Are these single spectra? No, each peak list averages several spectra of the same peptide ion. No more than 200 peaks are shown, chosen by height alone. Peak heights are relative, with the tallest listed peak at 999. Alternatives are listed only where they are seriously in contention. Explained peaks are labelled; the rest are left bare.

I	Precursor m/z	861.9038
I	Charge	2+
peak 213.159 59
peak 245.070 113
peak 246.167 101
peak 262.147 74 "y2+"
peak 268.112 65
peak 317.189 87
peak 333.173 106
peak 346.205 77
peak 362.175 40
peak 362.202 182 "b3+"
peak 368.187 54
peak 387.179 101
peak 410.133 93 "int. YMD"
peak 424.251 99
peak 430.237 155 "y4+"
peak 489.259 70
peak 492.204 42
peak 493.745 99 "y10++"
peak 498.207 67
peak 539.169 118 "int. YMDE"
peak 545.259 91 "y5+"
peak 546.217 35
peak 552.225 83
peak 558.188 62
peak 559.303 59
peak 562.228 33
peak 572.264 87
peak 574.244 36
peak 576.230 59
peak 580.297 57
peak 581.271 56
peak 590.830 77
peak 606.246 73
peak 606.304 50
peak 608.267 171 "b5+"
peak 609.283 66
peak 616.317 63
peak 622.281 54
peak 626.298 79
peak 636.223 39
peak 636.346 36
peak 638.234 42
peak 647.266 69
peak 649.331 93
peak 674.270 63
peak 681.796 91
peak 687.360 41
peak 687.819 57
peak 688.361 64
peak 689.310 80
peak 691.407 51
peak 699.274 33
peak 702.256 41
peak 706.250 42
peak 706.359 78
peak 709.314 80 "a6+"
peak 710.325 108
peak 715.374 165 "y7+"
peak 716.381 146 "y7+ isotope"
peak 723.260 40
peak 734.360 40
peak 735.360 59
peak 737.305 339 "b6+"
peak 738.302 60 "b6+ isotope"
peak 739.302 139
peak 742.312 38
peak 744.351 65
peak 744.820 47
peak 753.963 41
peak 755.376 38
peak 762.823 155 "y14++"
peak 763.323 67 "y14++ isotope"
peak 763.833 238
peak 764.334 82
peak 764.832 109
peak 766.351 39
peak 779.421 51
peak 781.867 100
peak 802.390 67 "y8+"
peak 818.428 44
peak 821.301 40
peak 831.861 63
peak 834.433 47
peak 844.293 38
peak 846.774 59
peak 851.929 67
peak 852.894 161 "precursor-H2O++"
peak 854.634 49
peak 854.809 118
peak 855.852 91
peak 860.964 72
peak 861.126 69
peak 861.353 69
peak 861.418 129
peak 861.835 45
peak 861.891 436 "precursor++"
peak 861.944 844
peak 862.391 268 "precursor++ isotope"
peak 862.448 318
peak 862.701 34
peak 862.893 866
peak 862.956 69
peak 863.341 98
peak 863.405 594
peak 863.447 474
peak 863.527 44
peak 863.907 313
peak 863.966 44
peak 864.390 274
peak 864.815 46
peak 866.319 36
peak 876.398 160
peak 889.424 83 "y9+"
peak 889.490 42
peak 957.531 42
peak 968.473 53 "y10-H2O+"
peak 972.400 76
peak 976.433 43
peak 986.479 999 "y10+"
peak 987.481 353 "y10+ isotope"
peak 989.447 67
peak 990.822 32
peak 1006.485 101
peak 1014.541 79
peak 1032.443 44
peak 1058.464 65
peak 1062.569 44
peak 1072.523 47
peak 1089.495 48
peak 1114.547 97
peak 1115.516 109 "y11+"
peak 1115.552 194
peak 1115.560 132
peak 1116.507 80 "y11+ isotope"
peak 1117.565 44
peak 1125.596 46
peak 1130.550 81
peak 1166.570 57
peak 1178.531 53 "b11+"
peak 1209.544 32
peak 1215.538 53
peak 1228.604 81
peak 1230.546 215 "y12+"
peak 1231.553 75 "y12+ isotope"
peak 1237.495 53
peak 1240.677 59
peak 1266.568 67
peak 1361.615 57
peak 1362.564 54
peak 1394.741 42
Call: VVYMDEPSSGLDPASR - 0.99
Formula: C73H115N19O27S
Calculated mass: 1721.7931 Da
Bond coverage: 11 of 15
Order taken from the database: G10-L11, P13-A14, S15-R16

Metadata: Sample species: Zea mays. Which fragmentation method? CID.